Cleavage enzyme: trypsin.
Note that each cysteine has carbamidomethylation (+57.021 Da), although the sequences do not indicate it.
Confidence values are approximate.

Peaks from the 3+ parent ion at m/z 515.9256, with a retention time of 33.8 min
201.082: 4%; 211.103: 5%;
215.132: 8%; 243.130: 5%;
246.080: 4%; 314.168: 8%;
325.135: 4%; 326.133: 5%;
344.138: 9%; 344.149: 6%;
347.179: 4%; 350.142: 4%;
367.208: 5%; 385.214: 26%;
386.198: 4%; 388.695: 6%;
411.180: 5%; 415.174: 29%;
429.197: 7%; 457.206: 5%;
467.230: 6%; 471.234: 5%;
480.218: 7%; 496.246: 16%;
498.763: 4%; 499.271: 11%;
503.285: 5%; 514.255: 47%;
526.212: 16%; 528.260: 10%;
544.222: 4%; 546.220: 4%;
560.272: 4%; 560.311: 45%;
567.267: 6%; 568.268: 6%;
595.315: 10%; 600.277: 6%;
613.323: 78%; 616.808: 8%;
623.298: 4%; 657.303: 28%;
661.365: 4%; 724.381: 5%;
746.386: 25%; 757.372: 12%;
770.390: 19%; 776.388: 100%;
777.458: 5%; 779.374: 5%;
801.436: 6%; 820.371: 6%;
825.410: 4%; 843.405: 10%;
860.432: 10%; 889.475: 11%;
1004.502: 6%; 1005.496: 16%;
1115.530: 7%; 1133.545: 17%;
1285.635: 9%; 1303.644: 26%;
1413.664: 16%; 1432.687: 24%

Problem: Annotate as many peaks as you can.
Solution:
385.21 y3
514.26 y4
613.32 y5
776.39 y6
388.70 y6++
889.48 y7
1004.50 y8
1133.55 y9
567.27 y9++
616.81 y10++
1303.64 y11
1432.69 y12
243.13 b2
314.17 b3
657.30 b6
770.39 b7
367.21 y3-H2O
496.25 y4-H2O
595.32 y5-H2O
1115.53 y9-H2O
1285.64 y11-H2O
429.20 int. EAVE

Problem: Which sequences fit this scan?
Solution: {"IEAVEDLYVEHTK": 0.99}
Likely also present: GLNWGGSLAR (2+, m/z 515.77): b4 471.23, y6 560.31, y7 746.39, y8 860.43